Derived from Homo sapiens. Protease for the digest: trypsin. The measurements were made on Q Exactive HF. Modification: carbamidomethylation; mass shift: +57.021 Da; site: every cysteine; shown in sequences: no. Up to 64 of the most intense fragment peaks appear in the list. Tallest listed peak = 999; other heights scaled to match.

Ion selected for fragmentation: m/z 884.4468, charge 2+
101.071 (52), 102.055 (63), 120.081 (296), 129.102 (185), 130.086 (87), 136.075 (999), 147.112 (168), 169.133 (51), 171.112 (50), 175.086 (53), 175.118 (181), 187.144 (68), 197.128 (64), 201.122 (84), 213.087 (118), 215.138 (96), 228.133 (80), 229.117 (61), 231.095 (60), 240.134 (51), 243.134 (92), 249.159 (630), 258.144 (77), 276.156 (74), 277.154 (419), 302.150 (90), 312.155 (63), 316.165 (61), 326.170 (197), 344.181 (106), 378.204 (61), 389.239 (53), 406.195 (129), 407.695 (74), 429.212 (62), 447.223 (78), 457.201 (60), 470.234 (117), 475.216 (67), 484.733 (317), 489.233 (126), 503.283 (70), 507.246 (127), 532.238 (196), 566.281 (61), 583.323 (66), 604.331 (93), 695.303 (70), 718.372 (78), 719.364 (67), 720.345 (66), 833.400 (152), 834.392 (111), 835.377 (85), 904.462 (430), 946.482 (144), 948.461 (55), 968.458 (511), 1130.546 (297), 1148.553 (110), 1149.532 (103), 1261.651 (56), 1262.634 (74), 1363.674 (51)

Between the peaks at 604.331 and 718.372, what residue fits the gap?
A residue mass of 114.043, that of asparagine (N), matches the observed gap of 114.041.

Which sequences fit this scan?
YLETLW(ox)LDNTNLEK (90%)

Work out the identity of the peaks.
147.11  y1
276.16  y2
389.24  y3
503.28  y4
604.33  y5
718.37  y6
833.40  y7
946.48  y8
1148.55  y9
1261.65  y10
277.15  b2
406.20  b3
507.25  b4
129.10  y1-H2O
130.09  y1-NH3
258.14  y2-H2O
1130.55  y9-H2O
489.23  b4-H2O
249.16  a2
378.20  a3
187.14  int TL-CO
197.13  int TL-H2O
201.12  int LD-CO
213.09  int ET-H2O
215.14  int TL
228.13  int NL
229.12  int LD
231.10  int ET
243.13  int LE
316.17  int LW(ox)
326.17  int LET-H2O
344.18  int LET
102.06  immonium E
136.08  immonium Y

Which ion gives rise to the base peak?
The peak at m/z 136.075 is immonium Y: the immonium ion of tyrosine.